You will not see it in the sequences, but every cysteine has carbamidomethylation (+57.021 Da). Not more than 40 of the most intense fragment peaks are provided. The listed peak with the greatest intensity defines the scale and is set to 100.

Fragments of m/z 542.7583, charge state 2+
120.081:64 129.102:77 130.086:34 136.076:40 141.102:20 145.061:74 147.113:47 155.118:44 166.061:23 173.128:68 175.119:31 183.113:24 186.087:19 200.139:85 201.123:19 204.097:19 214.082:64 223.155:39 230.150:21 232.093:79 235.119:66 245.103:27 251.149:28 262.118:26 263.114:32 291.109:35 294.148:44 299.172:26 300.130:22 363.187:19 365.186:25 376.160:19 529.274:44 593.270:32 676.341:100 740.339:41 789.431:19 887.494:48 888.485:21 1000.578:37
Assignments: 147.113 -> y1, 294.148 -> y2, 365.186 -> y3, 593.270 -> y5, 740.339 -> y6, 145.061 -> b2, 232.093 -> b3, 129.102 -> y1-H2O, 130.086 -> y1-NH3, 230.150 -> y2-CH4SO, 529.274 -> y5-CH4SO, 676.341 -> y6-CH4SO, 789.431 -> y7-CH4SO, 214.082 -> b3-H2O, 204.097 -> a3, 300.130 -> int NNA, 376.160 -> int FNN, 120.081 -> immonium F
Rank 1: SGSLFNNAM[+15.9949]K [99%]
Mods: oxidation on M9
Precursor error: +0.1 ppm
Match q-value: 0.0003
Neutral mass: 1083.502 Da
Stretches of unproven order: S1-G2

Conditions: Peptides were produced with trypsin as the protease. Acquisition instrument: Q Exactive.